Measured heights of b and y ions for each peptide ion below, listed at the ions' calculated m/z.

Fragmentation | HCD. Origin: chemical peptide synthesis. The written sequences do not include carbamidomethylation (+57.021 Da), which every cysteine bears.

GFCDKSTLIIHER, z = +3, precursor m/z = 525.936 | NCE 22
277.656,2500 "y4^2+";334.198,2500 "y5^2+";441.220,7500 "y3";554.305,10000 "y4";667.389,2500 "y5";686.356,7500 "y11^2+";909.413,2500 "b8"

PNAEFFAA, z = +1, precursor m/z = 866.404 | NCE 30
212.103,6899 "b2";283.140,9800 "b3";308.160,400 "y3";412.183,10000 "b4";559.251,5200 "b5";706.320,2000 "b6";777.357,700 "b7"

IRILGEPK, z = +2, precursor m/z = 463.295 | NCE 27
147.113,400 "y1";244.166,7402 "y2";270.192,200 "b2";341.716,100 "b6^2+";430.230,200 "y4";496.361,300 "b4";543.314,100 "y5";553.382,400 "b5";656.398,300 "y6";682.425,10000 "b6"
779.477,200 "b7"

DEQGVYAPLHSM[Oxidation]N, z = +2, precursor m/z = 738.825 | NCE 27
133.061,200 "y1";245.077,3101 "b2";280.096,200 "y2";367.128,400 "y3";373.135,2500 "b3";430.157,7700 "b4";474.716,200 "y8^2+";504.187,2200 "y4";529.225,3401 "b5";616.790,700 "y11^2+"
617.271,700 "y5";692.289,700 "b6";714.324,9600 "y6";763.326,700 "b7";785.361,5298 "y7";948.424,10000 "y8";1047.493,1000 "y9";1104.514,2800 "y10"

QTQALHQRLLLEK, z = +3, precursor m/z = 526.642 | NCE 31
147.113,7798 "y1";230.114,1400 "b2";276.155,2700 "y2";389.239,1700 "y3";450.287,2900 "y7^2+";518.817,10000 "y8^2+";575.359,5601 "y9^2+";610.877,10000 "y10^2+";674.907,5400 "y11^2+";716.407,1700 "b12^2+"
725.430,3899 "y12^2+";899.567,1801 "y7";1036.626,400 "y8"

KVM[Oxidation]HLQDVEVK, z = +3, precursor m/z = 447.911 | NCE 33
147.113,8955 "y1";228.171,1163 "b2";246.181,9767 "y2";256.636,931 "b4^2+";313.178,698 "b5^2+";359.193,233 "y6^2+";375.224,1512 "y3";377.207,1628 "b6^2+";415.735,233 "y7^2+";434.721,10000 "b7^2+"
474.292,2558 "y4";484.255,6161 "b8^2+";512.265,5582 "b4";548.776,1163 "b9^2+";557.782,1163 "y9^2+";589.319,3839 "y5";607.316,931 "y10^2+";625.349,1396 "b5";717.378,3140 "y6";753.408,349 "b6"
830.462,1978 "y7";868.435,1279 "b7";967.521,1279 "y8";1096.546,465 "b9"